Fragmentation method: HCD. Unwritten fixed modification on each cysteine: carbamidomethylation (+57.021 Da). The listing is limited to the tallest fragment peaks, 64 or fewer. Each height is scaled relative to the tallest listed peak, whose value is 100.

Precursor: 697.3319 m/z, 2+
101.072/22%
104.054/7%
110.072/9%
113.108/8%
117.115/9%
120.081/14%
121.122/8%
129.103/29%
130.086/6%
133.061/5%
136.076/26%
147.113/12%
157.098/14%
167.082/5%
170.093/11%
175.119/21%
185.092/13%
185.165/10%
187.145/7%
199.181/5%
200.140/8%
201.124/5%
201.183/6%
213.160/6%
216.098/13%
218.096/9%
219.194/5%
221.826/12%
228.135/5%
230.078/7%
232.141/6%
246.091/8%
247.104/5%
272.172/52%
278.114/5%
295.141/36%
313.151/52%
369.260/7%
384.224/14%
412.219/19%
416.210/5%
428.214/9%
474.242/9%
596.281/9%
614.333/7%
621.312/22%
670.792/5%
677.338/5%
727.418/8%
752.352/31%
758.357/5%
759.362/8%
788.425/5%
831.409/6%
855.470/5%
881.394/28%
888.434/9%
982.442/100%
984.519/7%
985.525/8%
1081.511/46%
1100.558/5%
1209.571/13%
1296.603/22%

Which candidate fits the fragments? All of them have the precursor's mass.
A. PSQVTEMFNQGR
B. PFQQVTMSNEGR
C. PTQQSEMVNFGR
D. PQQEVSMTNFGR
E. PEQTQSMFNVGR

A - PSQVTEMFNQGR. Matched ions (b and y): 13 for A, 3 for B, 3 for C, 3 for D and 3 for E.

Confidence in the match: near certain, 99%
Identified fragments:
imm Q	101.07
imm M	104.05
imm F	120.08
a2	157.10
b2-H2O	167.08
y1	175.12
b2	185.09
int(QV-CO)	200.14
int(VT)	201.12
int(SQ)	216.10
int(QV)	228.14
y2	232.14
b3-H2O	295.14
b3	313.15
a4	384.22
b4	412.22
y4	474.24
y10-H2O 2+	596.28
y5	621.31
y6	752.35
y7	881.39
y8	982.44
y9	1081.51
y10	1209.57
y11	1296.60